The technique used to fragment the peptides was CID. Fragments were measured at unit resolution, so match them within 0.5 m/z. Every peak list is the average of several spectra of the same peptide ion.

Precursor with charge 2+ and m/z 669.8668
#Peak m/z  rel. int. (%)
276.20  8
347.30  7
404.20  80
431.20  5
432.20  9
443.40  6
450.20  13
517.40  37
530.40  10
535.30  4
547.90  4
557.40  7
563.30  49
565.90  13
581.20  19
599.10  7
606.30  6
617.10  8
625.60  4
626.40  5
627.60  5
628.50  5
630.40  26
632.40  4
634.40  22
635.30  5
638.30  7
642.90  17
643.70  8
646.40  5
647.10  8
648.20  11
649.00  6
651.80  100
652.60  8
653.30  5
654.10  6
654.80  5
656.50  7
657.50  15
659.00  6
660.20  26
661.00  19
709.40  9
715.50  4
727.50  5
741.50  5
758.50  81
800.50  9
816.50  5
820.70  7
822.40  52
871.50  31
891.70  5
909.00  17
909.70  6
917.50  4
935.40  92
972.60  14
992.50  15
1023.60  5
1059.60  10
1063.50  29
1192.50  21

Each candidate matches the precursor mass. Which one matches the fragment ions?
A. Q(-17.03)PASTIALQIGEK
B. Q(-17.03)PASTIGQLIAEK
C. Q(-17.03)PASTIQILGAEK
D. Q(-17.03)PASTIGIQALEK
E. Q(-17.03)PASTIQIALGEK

The peptide is Q(-17.03)PASTIQILGAEK (C). Matches (b and y ions) = 11 for A, 13 for B, 18 for C, 11 for D and 14 for E.

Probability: 99%
Peaks accounted for:
935.40 b9
758.50 y7
404.20 y4
822.40 b8
563.30 b6-H2O
517.40 y5
871.50 y8
1063.50 b11
630.40 y6
1192.50 b12
581.20 b6
992.50 b10
972.60 y9
450.20 b5-H2O
565.90 y11++
530.40 y10++
1059.60 y10
709.40 b7
276.20 y2
347.30 y3
741.50 y7-NH3
917.50 b9-H2O